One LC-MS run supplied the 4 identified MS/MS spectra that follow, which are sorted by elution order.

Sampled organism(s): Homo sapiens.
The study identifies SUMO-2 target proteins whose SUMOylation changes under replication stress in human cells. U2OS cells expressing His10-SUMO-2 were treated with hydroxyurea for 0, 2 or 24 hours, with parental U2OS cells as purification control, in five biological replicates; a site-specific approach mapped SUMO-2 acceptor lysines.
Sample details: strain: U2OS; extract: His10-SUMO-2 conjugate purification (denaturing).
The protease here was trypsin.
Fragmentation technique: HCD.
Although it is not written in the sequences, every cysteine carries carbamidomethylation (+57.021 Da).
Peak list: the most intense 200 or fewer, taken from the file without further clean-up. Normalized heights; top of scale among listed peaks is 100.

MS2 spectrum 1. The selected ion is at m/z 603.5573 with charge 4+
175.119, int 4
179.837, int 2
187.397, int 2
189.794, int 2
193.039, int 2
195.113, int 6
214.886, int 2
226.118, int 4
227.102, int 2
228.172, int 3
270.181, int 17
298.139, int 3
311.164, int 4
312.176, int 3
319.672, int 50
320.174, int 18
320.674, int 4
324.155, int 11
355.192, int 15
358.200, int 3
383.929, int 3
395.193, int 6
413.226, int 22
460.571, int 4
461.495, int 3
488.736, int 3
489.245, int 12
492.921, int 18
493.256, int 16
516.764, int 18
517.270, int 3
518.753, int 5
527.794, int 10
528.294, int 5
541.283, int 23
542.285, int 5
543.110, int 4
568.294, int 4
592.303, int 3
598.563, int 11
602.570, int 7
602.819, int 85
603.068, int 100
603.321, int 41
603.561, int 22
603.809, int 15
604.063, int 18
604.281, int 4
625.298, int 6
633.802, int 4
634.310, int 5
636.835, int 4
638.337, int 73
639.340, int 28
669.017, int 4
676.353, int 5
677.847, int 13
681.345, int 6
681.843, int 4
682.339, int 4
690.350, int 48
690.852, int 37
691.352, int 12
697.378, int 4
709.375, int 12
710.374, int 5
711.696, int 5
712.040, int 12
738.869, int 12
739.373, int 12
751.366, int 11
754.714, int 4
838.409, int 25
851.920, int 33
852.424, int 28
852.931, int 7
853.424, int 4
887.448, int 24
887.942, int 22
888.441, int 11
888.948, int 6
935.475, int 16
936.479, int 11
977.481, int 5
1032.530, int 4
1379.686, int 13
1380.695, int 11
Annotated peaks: 175.119 -> y1; 195.113 -> PP internal; 226.118 -> PQ internal; 227.102 -> PE internal; 228.172 -> b2; 298.139 -> PEA internal; 311.164 -> y5-17(2+); 312.176 -> y2; 319.672 -> y5(2+); 320.174 -> y5(2+) iso1; 320.674 -> y5(2+) iso2; 324.155 -> PPE internal; 355.192 -> y6(2+); 395.193 -> PPEA internal; 413.226 -> y3; 460.571 -> b11(3+); 492.921 -> b12(3+); 493.256 -> b12(3+) iso1; 516.764 -> y9(2+); 517.270 -> y9(2+) iso1; 541.283 -> y4; 542.285 -> y4 iso1; 568.294 -> b14(3+); 603.561 -> parent(4+); 603.809 -> parent(4+) iso1; 604.063 -> parent(4+) iso2; 625.298 -> b10-17(2+); 633.802 -> b10(2+); 634.310 -> b10(2+) iso1; 638.337 -> y5; 639.340 -> y5 iso1; 681.345 -> b11-18(2+); 681.843 -> b11-18(2+) iso1; 682.339 -> b11-18(2+) iso2; 690.350 -> b11(2+); 690.852 -> b11(2+) iso1; 691.352 -> b11(2+) iso2; 709.375 -> y6; 710.374 -> y6 iso1; 738.869 -> b12(2+); 739.373 -> b12(2+) iso1; 838.409 -> y7; 851.920 -> b14(2+); 852.424 -> b14(2+) iso1; 852.931 -> b14(2+) iso2; 887.448 -> b15(2+); 887.942 -> b15(2+) iso1; 888.441 -> b15(2+) iso2; 888.948 -> b15(2+) iso3; 935.475 -> y8; 936.479 -> y8 iso1; 1032.530 -> y9; 1379.686 -> b11; 1380.695 -> b11 iso1
Potential peptides: {"VKEERKEDHDLPPEAPQTHR": "99%"}
Mods: none

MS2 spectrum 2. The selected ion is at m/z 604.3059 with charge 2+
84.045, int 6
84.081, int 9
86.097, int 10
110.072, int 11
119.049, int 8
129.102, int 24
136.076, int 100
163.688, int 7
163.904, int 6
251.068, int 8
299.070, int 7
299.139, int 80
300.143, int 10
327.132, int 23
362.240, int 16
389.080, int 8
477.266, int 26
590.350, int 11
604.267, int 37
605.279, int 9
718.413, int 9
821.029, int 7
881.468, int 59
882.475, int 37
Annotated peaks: 84.045 -> immonium Q-17; 84.081 -> immonium K-17; 86.097 -> immonium L/I; 129.102 -> y1-18; 136.076 -> immonium Y; 299.139 -> a2; 300.143 -> a2 iso1; 327.132 -> b2; 362.240 -> y3; 477.266 -> y4; 590.350 -> y5; 718.413 -> y6; 881.468 -> y7; 882.475 -> y7 iso1
Potential peptides: {"YYYQLN(+0.98)SKK": "99%"}
Mods: deamidation on N6

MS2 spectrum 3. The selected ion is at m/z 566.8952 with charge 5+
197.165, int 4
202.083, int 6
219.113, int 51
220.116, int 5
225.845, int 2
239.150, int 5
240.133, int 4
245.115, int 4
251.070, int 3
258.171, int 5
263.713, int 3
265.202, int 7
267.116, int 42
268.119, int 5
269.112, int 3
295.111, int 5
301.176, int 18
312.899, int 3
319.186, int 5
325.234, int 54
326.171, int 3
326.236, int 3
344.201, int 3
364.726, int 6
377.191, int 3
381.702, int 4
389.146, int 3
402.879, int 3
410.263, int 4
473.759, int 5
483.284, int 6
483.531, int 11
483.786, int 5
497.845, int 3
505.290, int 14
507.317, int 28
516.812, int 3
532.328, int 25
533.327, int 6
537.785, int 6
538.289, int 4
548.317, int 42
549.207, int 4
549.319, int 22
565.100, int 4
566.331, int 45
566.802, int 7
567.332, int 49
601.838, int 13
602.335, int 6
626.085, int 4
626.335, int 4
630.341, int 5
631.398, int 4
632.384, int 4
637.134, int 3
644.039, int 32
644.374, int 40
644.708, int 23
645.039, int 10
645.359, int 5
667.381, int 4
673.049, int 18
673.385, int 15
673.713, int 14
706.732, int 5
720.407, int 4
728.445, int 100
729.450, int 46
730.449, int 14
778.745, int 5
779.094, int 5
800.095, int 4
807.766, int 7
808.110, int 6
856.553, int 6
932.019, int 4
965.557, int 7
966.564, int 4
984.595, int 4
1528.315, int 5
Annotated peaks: 202.083 -> NS internal; 267.116 -> a2; 268.119 -> a2 iso1; 295.111 -> b2; 364.726 -> y6(2+); 532.328 -> y4; 533.327 -> y4 iso1; 631.398 -> y5; 644.039 -> y16(3+); 644.374 -> y16(3+) iso1; 644.708 -> y16(3+) iso2; 645.039 -> y16(3+) iso3; 673.049 -> y17(3+); 673.385 -> y17(3+) iso1; 673.713 -> y17(3+) iso2; 706.732 -> y18(3+); 728.445 -> y6; 729.450 -> y6 iso1; 730.449 -> y6 iso2; 778.745 -> y20(3+); 807.766 -> y21(3+); 856.553 -> y7; 965.557 -> y16(2+); 984.595 -> y8
Potential peptides: {"YMNSDTTSPELREHLAQKPVFLPR at M+1": "90%"}
Mods: none

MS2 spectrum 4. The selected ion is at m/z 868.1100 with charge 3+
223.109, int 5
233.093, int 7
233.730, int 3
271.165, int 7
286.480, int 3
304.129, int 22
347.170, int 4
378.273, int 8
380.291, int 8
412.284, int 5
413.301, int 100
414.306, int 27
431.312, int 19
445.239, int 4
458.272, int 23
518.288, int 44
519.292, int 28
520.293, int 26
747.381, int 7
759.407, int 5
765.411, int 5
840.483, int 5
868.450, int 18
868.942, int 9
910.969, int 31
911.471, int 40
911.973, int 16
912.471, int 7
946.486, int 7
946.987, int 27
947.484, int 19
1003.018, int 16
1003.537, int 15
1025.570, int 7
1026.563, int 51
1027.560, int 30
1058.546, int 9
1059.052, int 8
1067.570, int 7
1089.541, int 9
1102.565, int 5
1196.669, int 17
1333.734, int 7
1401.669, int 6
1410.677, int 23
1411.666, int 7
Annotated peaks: 223.109 -> a2; 233.093 -> b2-18; 304.129 -> b3-18; 347.170 -> AFQ internal; 458.272 -> y4; 759.407 -> y7; 910.969 -> y17(2+); 911.471 -> y17(2+) iso1; 911.973 -> y17(2+) iso2; 912.471 -> y17(2+) iso3; 946.486 -> y18(2+); 946.987 -> y18(2+) iso1; 947.484 -> y18(2+) iso2; 1003.018 -> y19(2+); 1026.563 -> y10; 1027.560 -> y10 iso1; 1058.546 -> y20-17(2+); 1059.052 -> y20-17(2+) iso1; 1196.669 -> y12; 1333.734 -> y13
Potential peptides: {"YSAFQLAPFQDHGLPAVSVDSPVR at M+1": "85%"}
Mods: none